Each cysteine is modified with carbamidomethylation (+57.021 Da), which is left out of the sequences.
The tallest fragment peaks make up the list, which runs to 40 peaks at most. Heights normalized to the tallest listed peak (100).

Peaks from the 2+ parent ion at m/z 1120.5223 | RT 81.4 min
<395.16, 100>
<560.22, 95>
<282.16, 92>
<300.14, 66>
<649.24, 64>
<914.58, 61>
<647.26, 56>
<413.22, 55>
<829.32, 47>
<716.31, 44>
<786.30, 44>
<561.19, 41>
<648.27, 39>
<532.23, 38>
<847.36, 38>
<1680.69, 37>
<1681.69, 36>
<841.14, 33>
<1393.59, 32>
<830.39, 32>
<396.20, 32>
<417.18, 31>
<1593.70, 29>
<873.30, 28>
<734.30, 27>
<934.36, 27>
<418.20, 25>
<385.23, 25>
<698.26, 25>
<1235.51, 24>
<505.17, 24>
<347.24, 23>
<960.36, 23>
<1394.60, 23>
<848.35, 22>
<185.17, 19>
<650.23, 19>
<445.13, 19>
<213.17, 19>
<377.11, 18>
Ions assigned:
- 347.24: y3
- 418.20: y4
- 505.17: y5
- 649.24: y7
- 786.30: y8
- 873.30: y9
- 960.36: y10
- 1235.51: y13
- 1393.59: y15
- 1593.70: y17
- 1680.69: y18
- 841.14: y18²⁺
- 914.58: y19²⁺
- 213.17: b2
- 300.14: b3
- 413.22: b4
- 560.22: b5
- 647.26: b6
- 734.30: b7
- 847.36: b8
- 934.36: b9
- 282.16: b3-H2O
- 395.16: b4-H2O
- 716.31: b7-H2O
- 829.32: b8-H2O
- 185.17: a2
- 385.23: a4
- 532.23: a5
- 396.20: b4-H2O isotope
- 561.19: b5 isotope
- 650.23: y7 isotope
- 848.35: b8 isotope
- 1394.60: y15 isotope
- 1681.69: y18 isotope
Rank 1: DPSLFSSLSASSTSSHGSSAAQ(deam)K
Confidence in the match: fairly high, 95%
Theoretical neutral mass: 2239.0240 Da
Precursor error: +2.7 ppm
Observed mass: 2239.030 Da

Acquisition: The digestion used trypsin. The fragmentation method was HCD. MS2 resolution: low (0.5 m/z tolerance).